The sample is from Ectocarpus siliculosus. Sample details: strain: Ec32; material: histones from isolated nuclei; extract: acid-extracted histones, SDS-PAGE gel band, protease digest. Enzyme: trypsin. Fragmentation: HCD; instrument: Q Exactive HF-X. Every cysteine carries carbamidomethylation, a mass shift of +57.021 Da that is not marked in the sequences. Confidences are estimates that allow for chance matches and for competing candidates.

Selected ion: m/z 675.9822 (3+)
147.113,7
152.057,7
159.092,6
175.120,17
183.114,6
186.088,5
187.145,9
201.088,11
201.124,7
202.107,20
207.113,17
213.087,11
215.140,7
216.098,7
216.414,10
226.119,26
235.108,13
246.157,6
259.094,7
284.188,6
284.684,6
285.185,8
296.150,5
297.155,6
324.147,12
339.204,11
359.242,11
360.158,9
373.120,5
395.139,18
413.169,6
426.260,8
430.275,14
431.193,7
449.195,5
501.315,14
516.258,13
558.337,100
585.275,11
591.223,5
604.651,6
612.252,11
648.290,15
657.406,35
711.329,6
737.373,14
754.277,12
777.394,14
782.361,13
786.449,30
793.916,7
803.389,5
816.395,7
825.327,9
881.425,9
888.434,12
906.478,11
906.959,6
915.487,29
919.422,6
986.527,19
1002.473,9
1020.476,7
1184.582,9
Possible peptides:
#1 AYCPDFASQAEEVGAAIAR | confident
Mods: only the fixed ones; Explained intensity: 51%; Backbone bonds with an ion: 13 of 18; Neutral mass: 2024.925 Da; Order not fixed by the main ion series: A1-Y2, P4-A7, S8-Q9
Peaks accounted for: 175.120 [y1] | 246.157 [y2] | 359.242 [y3] | 430.275 [y4] | 501.315 [y5] | 558.337 [y6] | 657.406 [y7] | 786.449 [y8] | 915.487 [y9] | 986.527 [y10] | 235.108 [b2] | 395.139 [b3] | 825.327 [b7] | 1184.582 [y12-NH3] | 207.113 [a2] | 201.088 [internal-AE] | 213.087 [internal-PD] | 216.098 [internal-SQ] | 259.094 [internal-EE] | 360.158 [internal-PDF] | 373.120 [internal-CPD] | 431.193 [internal-PDFA]